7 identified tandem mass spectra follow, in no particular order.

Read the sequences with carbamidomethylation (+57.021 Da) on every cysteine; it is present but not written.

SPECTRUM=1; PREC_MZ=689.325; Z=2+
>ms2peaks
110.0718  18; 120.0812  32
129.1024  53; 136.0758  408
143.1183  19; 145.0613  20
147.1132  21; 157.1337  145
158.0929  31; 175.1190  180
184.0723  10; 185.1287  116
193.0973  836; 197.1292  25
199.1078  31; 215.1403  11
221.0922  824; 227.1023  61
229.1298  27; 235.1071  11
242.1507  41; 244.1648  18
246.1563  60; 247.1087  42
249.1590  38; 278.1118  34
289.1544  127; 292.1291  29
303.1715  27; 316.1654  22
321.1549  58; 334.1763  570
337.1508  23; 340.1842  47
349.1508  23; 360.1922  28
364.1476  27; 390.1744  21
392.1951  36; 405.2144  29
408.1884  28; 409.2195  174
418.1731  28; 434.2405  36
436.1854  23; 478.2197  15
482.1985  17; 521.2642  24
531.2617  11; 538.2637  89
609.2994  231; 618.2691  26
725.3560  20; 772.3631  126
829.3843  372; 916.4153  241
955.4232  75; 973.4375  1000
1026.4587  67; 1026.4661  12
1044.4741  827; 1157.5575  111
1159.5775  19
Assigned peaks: y1 +R at 175.1190, y2 +A at 246.1563, y3 +Y at 409.2195, y4 +E at 538.2637, y5 +A at 609.2994, y6 +Y at 772.3631, y7 +G at 829.3843, y8 +S at 916.4153, y9 +G at 973.4375, y10 +A at 1044.4741, y11 +L at 1157.5575, b2 +GY at 221.0922, b3 +L at 334.1763, b4 +A at 405.2144, y1-NH3 at 158.0929, y2-NH3 at 229.1298, y3-NH3 at 392.1951, y9-H2O at 955.4232, y9-H2O^2+ at 478.2197, y10-H2O at 1026.4661, b3-H2O at 316.1654, b6-H2O at 531.2617, a2 at 193.0973, int GS at 145.0613, int LA-CO at 157.1337, int LA at 185.1287, int YA at 235.1071, int LAG at 242.1507, int GYA at 292.1291, int YAE at 364.1476, immonium Y at 136.0758
First choice: GYLAGSGYAEYAR
Confidence: 99%

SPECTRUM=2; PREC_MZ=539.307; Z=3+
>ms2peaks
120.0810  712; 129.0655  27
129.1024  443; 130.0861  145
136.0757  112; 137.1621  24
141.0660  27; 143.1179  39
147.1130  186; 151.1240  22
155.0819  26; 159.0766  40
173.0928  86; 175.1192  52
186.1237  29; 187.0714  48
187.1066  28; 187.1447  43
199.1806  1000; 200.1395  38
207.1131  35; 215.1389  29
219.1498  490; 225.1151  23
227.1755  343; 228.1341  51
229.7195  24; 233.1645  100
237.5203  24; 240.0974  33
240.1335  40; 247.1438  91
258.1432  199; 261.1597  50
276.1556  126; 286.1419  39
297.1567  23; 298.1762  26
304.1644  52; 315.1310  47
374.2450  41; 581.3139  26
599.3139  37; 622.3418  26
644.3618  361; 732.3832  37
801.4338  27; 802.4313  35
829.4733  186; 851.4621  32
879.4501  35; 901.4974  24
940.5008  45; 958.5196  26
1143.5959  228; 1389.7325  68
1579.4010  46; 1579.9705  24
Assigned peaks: y1 +K at 147.1130, y2 +E at 276.1556, y6 at 644.3618, y8 +GK at 829.4733, y11 +GEQ at 1143.5959, y13 +FV at 1389.7325, b2 +LL at 227.1755, b3 +F at 374.2450, y1-H2O at 129.1024, y1-NH3 at 130.0861, y2-H2O at 258.1432, y9-NH3 at 940.5008, a2 at 199.1806, int SA-H2O at 141.0660, int SA at 159.0766, int GK at 186.1237, int GE at 187.0714, int FV-CO at 219.1498, int LF-CO at 233.1645, int FV at 247.1438, int LF at 261.1597, int VGE at 286.1419, int FVG at 304.1644, int GEQ at 315.1310, immonium F at 120.0810
First choice: LLFVGEQGKPSAIEK
Confidence: 99%

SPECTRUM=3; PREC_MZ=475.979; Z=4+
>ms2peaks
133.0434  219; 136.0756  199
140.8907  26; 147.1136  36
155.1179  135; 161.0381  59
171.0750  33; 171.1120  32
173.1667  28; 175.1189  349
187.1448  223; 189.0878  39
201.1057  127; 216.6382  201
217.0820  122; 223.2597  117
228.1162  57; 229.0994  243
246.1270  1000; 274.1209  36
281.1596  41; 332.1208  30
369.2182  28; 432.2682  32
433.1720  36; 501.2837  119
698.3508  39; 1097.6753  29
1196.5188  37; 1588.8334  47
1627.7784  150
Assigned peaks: y1 +R at 175.1189, y3 +TR at 432.2682, y3^2+ at 216.6382, y4^2+ +E at 281.1596, y13 at 1627.7784, b2 +CL at 274.1209, a1 at 133.0434, a2 at 246.1270, int TD-CO at 189.0878, int TD at 217.0820, immonium Y at 136.0756
First choice: CLTDASRPYFEETRR
Confidence: 90%

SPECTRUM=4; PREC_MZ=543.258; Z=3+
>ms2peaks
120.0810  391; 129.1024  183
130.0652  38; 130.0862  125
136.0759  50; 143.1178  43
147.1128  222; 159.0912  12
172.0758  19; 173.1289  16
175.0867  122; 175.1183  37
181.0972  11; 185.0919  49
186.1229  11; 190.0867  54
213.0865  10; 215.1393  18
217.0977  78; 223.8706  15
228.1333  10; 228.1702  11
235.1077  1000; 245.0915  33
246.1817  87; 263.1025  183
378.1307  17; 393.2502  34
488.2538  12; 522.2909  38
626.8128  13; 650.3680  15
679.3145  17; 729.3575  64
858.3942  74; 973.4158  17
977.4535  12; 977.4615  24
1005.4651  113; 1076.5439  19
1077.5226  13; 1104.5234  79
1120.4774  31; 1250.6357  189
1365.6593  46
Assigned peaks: y1 +K at 147.1128, y2 +V at 246.1817, y3 +F at 393.2502, y4 +E at 522.2909, y11 at 1250.6357, y12 +D at 1365.6593, b2 +DF at 263.1025, b3 +D at 378.1307, y1-H2O at 129.1024, y1-NH3 at 130.0862, y2-H2O at 228.1702, b2-H2O at 245.0915, a2 at 235.1077, int PS at 185.0919, int DP at 213.0865, immonium F at 120.0810
First choice: DFDPSSSRVDEFVK
Confidence: 90%

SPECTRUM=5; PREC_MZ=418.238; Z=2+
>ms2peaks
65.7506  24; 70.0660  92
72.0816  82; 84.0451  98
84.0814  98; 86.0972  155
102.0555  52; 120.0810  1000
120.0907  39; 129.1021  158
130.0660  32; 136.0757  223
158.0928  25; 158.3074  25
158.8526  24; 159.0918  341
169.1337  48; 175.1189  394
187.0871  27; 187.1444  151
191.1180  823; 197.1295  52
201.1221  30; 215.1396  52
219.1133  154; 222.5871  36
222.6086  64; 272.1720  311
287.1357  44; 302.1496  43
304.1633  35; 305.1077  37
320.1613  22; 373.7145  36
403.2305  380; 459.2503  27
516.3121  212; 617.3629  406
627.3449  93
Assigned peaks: y1 +R at 175.1189, y2 +E at 304.1633, y3 +V at 403.2305, y4 +I at 516.3121, y5 +T at 617.3629, b2 +AF at 219.1133, b3 +T at 320.1613, y1-NH3 at 158.0928, y2-NH3 at 287.1357, y6-H2O^2+ at 373.7145, b3-H2O at 302.1496, a2 at 191.1180, int TI-CO at 187.1444, int TI-H2O at 197.1295, int TI at 215.1396, immonium V at 72.0816, immonium E-H2O at 84.0451, immonium L/I at 86.0972, immonium E at 102.0555, immonium F at 120.0810
First choice: AFTIVER
Confidence: 99%

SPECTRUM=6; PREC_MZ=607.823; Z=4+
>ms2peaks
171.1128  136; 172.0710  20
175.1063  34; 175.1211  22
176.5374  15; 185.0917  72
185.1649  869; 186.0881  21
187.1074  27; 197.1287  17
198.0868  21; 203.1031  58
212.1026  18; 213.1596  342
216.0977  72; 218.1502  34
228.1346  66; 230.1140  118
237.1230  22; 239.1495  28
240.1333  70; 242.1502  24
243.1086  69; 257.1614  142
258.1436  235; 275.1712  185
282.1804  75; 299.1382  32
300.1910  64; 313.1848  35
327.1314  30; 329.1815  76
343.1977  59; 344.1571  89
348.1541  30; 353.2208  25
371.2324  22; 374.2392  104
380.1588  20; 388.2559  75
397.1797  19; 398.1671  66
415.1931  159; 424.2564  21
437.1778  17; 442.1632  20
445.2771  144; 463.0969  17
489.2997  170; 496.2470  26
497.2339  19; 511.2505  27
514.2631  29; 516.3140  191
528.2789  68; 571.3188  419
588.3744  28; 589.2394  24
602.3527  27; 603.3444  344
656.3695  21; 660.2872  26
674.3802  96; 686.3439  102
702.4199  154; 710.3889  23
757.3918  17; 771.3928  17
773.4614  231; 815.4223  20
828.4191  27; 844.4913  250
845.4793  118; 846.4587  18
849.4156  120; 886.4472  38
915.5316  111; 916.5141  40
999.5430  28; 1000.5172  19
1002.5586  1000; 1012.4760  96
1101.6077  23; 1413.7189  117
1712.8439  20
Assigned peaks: y2 +QK at 275.1712, y3 +V at 374.2392, y4 +A at 445.2771, y5 +A at 516.3140, y6 +S at 603.3444, y7 +A at 674.3802, b2 +TN at 216.0977, b3 +Q at 344.1571, b4 +A at 415.1931, b5 +I at 528.2789, b14 at 1413.7189, y2-H2O at 257.1614, y2-NH3 at 258.1436, y7-H2O at 656.3695, y7-NH3^2+ at 329.1815, y8-NH3 at 771.3928, y9-NH3 at 828.4191, b2-H2O at 198.0868, b3-NH3 at 327.1314, b4-H2O at 397.1797, b4-NH3 at 398.1671, b5-NH3 at 511.2505, int ASA-H2O at 212.1026, int VAG at 228.1346, int ASA at 230.1140, int AAV at 242.1502, int AGN at 243.1086, int QAI at 313.1848
First choice: TNQAILIGHHGEAAVAGNASAAVQK
Confidence: 90%

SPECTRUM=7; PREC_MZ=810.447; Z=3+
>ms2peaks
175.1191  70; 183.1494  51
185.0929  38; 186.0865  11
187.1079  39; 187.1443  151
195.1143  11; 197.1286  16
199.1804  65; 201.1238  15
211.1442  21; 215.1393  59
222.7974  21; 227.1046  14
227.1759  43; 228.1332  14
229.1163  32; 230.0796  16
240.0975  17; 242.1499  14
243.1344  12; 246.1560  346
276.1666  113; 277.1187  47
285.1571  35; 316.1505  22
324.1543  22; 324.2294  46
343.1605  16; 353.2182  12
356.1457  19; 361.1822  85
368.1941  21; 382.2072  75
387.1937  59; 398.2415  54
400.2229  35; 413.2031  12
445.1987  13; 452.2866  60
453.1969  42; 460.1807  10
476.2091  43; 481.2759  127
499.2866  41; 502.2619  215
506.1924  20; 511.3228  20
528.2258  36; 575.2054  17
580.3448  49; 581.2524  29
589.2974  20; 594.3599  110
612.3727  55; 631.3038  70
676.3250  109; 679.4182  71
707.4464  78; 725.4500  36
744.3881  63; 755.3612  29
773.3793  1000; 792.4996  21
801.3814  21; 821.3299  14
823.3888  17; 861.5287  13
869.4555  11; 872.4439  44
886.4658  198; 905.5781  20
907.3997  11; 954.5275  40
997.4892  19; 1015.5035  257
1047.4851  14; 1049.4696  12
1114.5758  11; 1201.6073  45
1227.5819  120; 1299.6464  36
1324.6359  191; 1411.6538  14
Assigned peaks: y1 +R at 175.1191, y2 +T at 276.1666, y4 +PE at 502.2619, y5 +E at 631.3038, y5^2+ at 316.1505, y6 +L at 744.3881, y7 +Q at 872.4439, y10 +PEE at 1227.5819, y11 +P at 1324.6359, y12 +S at 1411.6538, b2 +IL at 227.1759, b3 +P at 324.2294, b8 at 905.5781, y3-H2O at 387.1937, a2 at 199.1804, int PPE at 324.1543, int PEE at 356.1457, int PILQ at 452.2866, int PPEE at 453.1969, int PILQQ at 580.3448, int PPEEQ at 581.2524
First choice: ILPILQQVLSPPEEQLEPETR
Confidence: 99%

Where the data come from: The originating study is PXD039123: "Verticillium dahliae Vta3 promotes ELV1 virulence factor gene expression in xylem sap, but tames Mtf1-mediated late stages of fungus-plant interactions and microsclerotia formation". Derived from Verticillium dahliae JR2. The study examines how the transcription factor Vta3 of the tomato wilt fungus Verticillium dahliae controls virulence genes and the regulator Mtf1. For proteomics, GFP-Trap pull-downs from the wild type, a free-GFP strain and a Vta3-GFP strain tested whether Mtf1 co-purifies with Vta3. Mycelium grown 5 days in potato dextrose medium; protein extraction, GFP-Trap agarose pull-down, chloroform-methanol extraction, trypsin digest with RapiGest, StageTip cleanup; nanoLC-MS/MS on Q Exactive HF (HCD), MaxQuant/Perseus label-free analysis. Enzyme: trypsin. Acquisition instrument: Q Exactive HF. Peaks come from MaxQuant's processed lists, in which most multiply charged fragments are given as 1+.